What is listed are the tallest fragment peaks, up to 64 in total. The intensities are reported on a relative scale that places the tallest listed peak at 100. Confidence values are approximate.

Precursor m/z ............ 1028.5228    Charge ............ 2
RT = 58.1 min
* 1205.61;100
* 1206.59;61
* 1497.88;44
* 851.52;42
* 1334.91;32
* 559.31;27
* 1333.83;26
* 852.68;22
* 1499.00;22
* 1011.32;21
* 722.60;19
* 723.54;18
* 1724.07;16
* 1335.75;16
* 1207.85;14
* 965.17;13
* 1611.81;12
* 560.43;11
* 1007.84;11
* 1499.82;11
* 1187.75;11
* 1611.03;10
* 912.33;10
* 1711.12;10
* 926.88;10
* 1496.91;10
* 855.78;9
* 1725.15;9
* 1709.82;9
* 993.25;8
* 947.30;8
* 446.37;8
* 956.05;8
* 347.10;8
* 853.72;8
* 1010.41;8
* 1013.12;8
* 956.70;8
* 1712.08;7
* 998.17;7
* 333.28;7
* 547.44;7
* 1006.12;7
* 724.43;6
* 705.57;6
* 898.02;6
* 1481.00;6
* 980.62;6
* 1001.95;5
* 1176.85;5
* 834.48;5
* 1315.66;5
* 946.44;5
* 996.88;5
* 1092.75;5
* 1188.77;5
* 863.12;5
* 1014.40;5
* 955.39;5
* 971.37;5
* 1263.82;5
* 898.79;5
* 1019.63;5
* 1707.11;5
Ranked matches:
- (cam)-FKLNYKPQEEYPDLSK: 85%
Modified residues: carbamidomethylation on the N-terminus; Monoisotopic mass: 2055.0313 Da; Mass error: -0.1 ppm; Protein match: Creatine kinase M-type (Ckm, P07310); Organism: Mus musculus; Neutral mass: 2055.031 Da
Ion assignments: 333.28 b2, 446.37 b3, 559.31 y5, 722.60 y6, 851.52 y7 or b6, 855.78 b13 2+, 912.33 b14 2+, 926.88 y15 2+, 980.62 y8, 1019.63 precursor-H2O 2+, 1187.75 b9-H2O or y10-H2O, 1205.61 y10, 1206.59 y10 isotope, 1315.66 y11-H2O, 1333.83 y11, 1334.91 b10, 1335.75 b10 isotope, 1481.00 b11-NH3, 1496.91 y12, 1497.88 b11, 1499.00 b11 isotope, 1611.03 y13, 1709.82 b13, 1724.07 y14, 1725.15 y14 isotope

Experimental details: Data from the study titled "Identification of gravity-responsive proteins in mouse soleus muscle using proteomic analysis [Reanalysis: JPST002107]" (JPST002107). The sample is from Mus musculus. Proteins were subjected to digestion with trypsin. Measurements were performed with LTQ Orbitrap Elite as the instrument. Fragment masses are of low resolution, good to about 0.5 m/z.